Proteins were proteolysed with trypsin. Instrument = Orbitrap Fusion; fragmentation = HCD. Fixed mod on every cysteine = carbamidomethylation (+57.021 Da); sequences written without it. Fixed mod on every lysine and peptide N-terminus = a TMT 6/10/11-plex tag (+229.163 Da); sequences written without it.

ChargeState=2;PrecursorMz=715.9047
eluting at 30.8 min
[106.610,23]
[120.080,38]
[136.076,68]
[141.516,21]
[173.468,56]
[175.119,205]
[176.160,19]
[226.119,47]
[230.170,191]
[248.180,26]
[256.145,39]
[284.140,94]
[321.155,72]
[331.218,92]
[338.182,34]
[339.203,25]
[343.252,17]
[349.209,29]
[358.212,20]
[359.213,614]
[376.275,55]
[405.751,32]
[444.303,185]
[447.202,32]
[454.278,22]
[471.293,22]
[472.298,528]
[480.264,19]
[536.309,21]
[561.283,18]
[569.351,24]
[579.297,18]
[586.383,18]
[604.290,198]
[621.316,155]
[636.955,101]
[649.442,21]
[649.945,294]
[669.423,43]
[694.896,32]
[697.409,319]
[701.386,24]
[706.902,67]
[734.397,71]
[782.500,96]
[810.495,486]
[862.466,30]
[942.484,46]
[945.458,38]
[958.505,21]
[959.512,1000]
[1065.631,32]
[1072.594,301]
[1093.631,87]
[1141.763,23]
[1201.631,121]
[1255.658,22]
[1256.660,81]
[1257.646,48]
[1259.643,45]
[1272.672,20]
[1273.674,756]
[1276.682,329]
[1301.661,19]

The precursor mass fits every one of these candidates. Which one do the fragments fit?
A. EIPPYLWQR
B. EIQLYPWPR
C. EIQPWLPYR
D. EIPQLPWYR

Choice D (EIPQLPWYR). How many b and y ions match? 8 for A, 6 for B, 10 for C and 14 for D.

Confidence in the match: very strong, 99%
Ions assigned: {"Imm-Y": 136.076, "y1": 175.119, "internal-PQ": 226.119, "intact tag": 230.170, "internal-PW-CO": 256.145, "internal-PW": 284.140, "y2-NH3": 321.155, "a1": 331.218, "y2": 338.182, "internal-IPQ": 339.203, "b1": 359.213, "a2": 444.303, "internal-PWY": 447.202, "b2": 472.298, "y7^2": 480.264, "b3": 569.351, "y4-NH3": 604.290, "y4": 621.316, "b4": 697.409, "precursor-H2O^2": 706.902, "y5": 734.397, "a5": 782.500, "b5": 810.495, "y6": 862.466, "y7-NH3": 942.484, "y7": 959.512, "a7": 1065.631, "y8": 1072.594, "b7": 1093.631}